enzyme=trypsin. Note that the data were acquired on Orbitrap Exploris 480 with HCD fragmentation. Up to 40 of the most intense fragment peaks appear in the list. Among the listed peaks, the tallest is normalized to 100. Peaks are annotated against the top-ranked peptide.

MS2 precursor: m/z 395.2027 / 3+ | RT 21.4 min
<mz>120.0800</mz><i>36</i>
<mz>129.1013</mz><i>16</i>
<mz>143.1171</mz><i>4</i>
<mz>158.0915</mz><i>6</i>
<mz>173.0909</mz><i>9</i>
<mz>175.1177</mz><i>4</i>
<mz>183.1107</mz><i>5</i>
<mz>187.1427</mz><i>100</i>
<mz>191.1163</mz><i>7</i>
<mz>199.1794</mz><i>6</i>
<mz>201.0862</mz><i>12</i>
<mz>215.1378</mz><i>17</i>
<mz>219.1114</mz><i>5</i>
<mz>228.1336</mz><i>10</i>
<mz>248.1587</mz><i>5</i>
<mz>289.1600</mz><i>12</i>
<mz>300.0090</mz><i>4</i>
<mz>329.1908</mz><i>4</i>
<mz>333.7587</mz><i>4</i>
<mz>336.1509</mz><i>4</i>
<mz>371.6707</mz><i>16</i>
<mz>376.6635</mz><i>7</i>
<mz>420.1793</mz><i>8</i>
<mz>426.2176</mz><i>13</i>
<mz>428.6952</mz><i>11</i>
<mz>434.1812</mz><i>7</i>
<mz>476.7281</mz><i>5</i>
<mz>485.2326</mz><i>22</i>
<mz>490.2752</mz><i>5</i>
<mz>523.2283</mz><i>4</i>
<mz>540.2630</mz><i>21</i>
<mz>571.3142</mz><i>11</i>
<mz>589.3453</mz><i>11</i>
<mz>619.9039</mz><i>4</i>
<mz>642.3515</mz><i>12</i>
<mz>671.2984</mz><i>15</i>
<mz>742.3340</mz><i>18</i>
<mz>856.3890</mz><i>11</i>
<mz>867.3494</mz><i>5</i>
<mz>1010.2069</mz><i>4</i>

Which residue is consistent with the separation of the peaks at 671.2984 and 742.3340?
With a residue mass of 71.0371, alanine (A) matches the gap of 71.0356.

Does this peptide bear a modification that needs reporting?
None to report.

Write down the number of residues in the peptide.
11 residues.

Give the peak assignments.
y1 at 175.1177; y3 at 289.1600; y4 at 426.2176; y5 at 540.2630; y6 at 671.2984; y6^2+ at 336.1509; y7 at 742.3340; y7^2+ at 371.6707; y8 at 856.3890; y8^2+ at 428.6952; y9^2+ at 485.2326; b2 at 215.1378; b9^2+ at 476.7281; y1-NH3 at 158.0915; y5-NH3 at 523.2283; y8-NH3^2+ at 420.1793; a2 at 187.1427; internal-LN at 228.1336

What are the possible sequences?
TLLNAMNHGGR (90%)

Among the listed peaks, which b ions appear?
b2 and b9.

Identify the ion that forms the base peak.
The signal at m/z 187.1427 is annotated a2: the first 2 residues (TL), charge 1+, minus CO.

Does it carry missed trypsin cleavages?
It has none.